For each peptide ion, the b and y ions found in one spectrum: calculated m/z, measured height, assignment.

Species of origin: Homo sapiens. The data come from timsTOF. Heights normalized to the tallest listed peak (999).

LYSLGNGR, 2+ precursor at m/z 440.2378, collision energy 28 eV
277.15	702	b2
346.18	687	y3
364.19	656	b3
403.20	453	y4
516.29	507	y5
603.32	999	y6
766.38	515	y7

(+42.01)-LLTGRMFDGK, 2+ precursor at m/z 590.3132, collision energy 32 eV
269.19	999	b2
319.16	634	y3
466.23	487	y4
583.36	349	b5
714.40	796	b6
753.37	366	y6
810.39	804	y7
861.47	674	b7
976.49	268	b8
1033.51	309	b9

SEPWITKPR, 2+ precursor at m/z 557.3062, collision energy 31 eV
217.08	418	b2
272.17	443	y2
400.27	109	y3
500.21	318	b4
501.31	790	y4
614.40	999	y5
714.35	426	b6
800.48	401	y6
897.53	815	y7

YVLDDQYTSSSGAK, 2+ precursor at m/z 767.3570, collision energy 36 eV
263.14	643	b2
275.17	472	y3
376.22	515	b3
449.24	515	y5
491.25	460	b4
536.27	999	y6
606.28	447	b5
637.32	576	y7
734.34	435	b6
800.38	699	y8
897.40	368	b7
928.44	484	y9
998.45	478	b8
1043.46	227	y10
1158.49	368	y11
1271.57	343	y12
1370.64	215	y13

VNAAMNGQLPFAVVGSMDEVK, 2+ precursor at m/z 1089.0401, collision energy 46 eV
285.16	516	b3
356.19	547	b4
487.23	318	b5
490.25	223	y4
601.28	744	b6
621.29	267	y5
658.30	623	b7
708.32	293	y6
765.34	433	y7
786.36	280	b8
864.41	337	y8
899.44	929	b9
963.48	235	y9
996.49	999	b10
1034.52	293	y10
1143.56	681	b11
1214.60	255	b12
1278.64	490	y12
1313.67	242	b13
1391.72	197	y13
1412.74	255	b14

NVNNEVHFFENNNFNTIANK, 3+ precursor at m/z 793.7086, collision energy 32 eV
214.12	676	b2
261.16	470	y2
332.19	852	y3
442.20	330	b4
445.28	478	y4
461.24	683	y8^2+
477.73	242	b8^2+
518.26	816	y9^2+
546.32	375	y5
551.26	903	b9^2+
571.25	500	b5
615.78	925	b10^2+
639.81	918	y11^2+
660.37	800	y6
672.80	999	b11^2+
713.34	514	y12^2+
729.82	771	b12^2+
786.84	800	b13^2+
807.37	382	b7
807.44	646	y7
855.41	529	y14^2+
860.38	691	b14^2+
904.94	661	y15^2+
917.40	925	b15^2+
921.48	999	y8
954.44	551	b8
967.92	764	b16^2+
969.46	911	y16^2+
1026.48	845	y17^2+
1035.52	389	y9
1059.98	478	b18^2+
1083.50	500	y18^2+
1101.51	411	b9
1117.01	551	b19^2+
1149.56	536	y10
1230.55	323	b10
1278.61	250	y11
1344.60	198	b11

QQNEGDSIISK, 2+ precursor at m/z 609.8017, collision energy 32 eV
234.14	458	y2
347.23	761	y3
371.17	392	b3
460.31	303	y4
500.21	820	b4
547.34	327	y5
662.37	565	y6
672.26	285	b6
719.39	999	y7
759.29	202	b7
848.44	541	y8
962.48	268	y9
1090.54	458	y10

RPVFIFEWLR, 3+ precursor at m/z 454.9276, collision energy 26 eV
288.20	999	y2
353.23	549	b3
474.28	706	y3
500.30	450	b4
603.32	185	y4
613.38	278	b5
750.39	535	y5
760.45	428	b6
863.48	385	y6
889.49	549	b7

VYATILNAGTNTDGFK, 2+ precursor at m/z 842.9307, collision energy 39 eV
263.14	369	b2
294.18	401	y2
334.18	361	b3
351.20	337	y3
435.22	570	b4
466.23	590	y4
548.31	638	b5
567.28	453	y5
661.39	478	b6
681.32	217	y6
775.43	289	b7
782.37	148	y7
839.39	907	y8
846.47	614	b8
903.49	433	b9
910.43	493	y9
1024.47	417	y10
1137.55	999	y11
1219.63	132	b12
1250.64	361	y12
1334.66	217	b13
1351.69	148	y13
1422.72	124	y14

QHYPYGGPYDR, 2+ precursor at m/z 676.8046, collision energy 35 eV
266.12	448	b2
429.19	292	b3
550.26	292	y4
607.28	410	y5
664.30	378	y6
827.37	999	y7
924.42	718	y8
1087.48	157	y9
1178.49	211	b10